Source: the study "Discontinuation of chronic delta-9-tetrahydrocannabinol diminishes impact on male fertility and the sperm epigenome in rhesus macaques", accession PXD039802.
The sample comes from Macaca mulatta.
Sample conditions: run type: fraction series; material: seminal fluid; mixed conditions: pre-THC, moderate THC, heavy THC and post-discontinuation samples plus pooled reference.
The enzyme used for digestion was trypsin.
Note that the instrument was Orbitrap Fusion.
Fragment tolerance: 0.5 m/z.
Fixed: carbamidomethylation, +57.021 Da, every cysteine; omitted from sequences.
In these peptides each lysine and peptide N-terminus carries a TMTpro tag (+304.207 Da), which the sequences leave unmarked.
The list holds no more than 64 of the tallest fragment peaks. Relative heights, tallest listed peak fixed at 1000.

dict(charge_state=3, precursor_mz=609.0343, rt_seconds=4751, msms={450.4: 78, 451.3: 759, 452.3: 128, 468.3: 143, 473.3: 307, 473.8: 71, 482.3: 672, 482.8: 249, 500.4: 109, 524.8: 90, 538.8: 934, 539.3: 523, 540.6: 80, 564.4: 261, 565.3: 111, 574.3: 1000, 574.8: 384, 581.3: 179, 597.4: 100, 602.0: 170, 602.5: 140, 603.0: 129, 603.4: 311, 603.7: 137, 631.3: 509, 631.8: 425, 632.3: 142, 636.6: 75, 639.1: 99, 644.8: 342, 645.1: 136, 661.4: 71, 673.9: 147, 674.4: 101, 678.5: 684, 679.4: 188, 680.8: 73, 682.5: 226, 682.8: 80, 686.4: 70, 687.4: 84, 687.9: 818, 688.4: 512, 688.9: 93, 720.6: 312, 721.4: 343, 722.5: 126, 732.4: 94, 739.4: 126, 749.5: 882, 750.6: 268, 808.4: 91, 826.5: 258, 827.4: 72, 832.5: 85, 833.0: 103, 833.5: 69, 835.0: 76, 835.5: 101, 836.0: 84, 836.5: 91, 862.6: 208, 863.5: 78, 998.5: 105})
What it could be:
#1 SSFISHLANIK (0.99)
PTMs: only the fixed ones
Molecular formula: C71[13C]14H139N17[15N]4O22
Monoisotopic mass: 1824.0755 Da
Mass error: +3.1 ppm
Explained intensity: 56%
Measured neutral mass: 1824.081 Da
Peptide ends: one end was not made by the enzyme
Order taken from the database: S1-S2, F3-I4
Labelled peaks:
b8 2+: 574.3
b7 2+: 538.8
y4: 749.5
b10 2+: 687.9
y1: 451.3
y3: 678.5
b6 2+: 482.3
b9 2+: 631.3
p-H2O 3+: 603.4
y4 isotope: 750.6
y2: 564.4
b5: 826.5
y5: 862.6
y3 isotope: 679.4
y9 2+: 673.9
y1 isotope: 452.3
b4: 739.4
y2 isotope: 565.3
y6 2+: 500.4
y4-NH3: 732.4
y5 isotope: 863.5
b5 isotope: 827.4
y3-NH3: 661.4